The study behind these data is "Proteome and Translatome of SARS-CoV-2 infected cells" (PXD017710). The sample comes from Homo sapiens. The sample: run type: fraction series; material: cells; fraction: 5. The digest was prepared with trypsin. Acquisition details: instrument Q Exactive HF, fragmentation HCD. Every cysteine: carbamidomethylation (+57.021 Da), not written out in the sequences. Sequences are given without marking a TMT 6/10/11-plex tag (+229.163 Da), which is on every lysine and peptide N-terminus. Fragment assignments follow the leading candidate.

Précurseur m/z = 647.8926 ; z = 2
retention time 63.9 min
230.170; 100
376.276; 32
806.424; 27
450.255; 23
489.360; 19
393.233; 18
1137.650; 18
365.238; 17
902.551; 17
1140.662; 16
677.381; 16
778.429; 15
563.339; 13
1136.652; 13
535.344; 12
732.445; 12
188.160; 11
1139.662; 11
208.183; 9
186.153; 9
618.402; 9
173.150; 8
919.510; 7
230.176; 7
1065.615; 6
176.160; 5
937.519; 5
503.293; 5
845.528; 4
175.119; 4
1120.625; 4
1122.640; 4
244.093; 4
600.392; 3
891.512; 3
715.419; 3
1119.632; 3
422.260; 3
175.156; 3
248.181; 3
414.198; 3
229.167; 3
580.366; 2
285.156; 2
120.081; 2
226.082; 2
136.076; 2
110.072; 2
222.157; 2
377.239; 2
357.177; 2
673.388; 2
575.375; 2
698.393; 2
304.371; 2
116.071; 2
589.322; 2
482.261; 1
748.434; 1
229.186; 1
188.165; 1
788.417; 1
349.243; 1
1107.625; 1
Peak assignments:
| m/z | ion |
|---|---|
| 376.276 | y1 +K |
| 489.360 | y2 +L |
| 618.402 | y3 +E |
| 732.445 | y4 +N |
| 845.528 | y5 +L |
| 902.551 | y6 +G |
| 393.233 | b1 +Y |
| 450.255 | b2 +G |
| 563.339 | b3 +L |
| 677.381 | b4 +N |
| 806.424 | b5 +E |
| 919.510 | b6 +L |
| 600.392 | y3-18 |
| 715.419 | y4-17 |
| 788.417 | b5-18 |
| 365.238 | a1 |
| 422.260 | a2 |
| 535.344 | a3 |
| 778.429 | a5 |
| 891.512 | a6 |
| 226.082 | int. NE-18 |
| 244.093 | int. NE |
| 285.156 | int. GLN |
| 357.177 | int. LNE |
| 414.198 | int. GLNE |
| 136.076 | imm. Y |
| 230.170 | cleaved tag |
Leading candidate: YGLNELK
Certainty: very high
Not ruled out: none
Modifications: only the fixed ones; Molecular formula: C54[13C]8H101N11[15N]2O16; Error: +0.6 ppm; Cleavages seen: 6 of 6; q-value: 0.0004; Organism: Homo sapiens; Precursor neutral mass: 1293.771 Da; Residues whose order the peaks leave open: none